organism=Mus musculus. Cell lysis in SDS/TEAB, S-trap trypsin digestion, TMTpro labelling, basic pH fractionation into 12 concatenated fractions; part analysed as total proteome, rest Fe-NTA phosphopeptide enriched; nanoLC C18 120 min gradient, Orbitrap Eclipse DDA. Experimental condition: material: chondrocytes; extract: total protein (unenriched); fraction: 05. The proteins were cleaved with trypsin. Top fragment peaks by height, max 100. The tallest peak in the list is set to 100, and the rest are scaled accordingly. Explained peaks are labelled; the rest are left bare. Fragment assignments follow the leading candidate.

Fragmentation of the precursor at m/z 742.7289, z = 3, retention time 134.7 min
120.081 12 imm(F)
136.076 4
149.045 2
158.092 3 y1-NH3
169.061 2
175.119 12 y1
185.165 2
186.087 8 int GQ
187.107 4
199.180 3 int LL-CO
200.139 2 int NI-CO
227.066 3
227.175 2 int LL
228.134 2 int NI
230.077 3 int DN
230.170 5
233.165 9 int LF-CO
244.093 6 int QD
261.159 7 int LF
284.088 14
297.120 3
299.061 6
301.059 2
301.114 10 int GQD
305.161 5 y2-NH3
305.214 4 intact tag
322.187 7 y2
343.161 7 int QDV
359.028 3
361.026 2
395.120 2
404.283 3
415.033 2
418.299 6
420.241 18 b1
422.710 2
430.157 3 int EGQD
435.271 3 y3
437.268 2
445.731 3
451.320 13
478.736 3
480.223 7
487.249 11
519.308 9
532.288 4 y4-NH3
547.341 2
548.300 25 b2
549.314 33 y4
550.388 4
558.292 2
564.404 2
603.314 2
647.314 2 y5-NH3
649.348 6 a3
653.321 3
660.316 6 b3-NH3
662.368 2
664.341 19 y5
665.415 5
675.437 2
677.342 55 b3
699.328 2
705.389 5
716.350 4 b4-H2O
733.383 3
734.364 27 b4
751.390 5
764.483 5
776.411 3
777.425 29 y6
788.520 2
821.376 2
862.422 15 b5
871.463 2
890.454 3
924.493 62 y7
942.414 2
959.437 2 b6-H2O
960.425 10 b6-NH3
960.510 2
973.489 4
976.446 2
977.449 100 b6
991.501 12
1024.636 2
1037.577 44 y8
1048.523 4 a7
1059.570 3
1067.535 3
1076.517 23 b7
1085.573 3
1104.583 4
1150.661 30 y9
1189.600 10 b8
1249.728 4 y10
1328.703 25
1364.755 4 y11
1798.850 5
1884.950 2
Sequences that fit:
  (+304.21)-DQEGQDVLLFIDNIFR (99%)
Chemical formula: C94[13C]7H157N23[15N]2O31
Calculated mass: 2225.1653 Da
Precursor mass error: -0.2 ppm
Bonds covered: 15 of 15
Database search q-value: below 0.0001
Organism: Mus musculus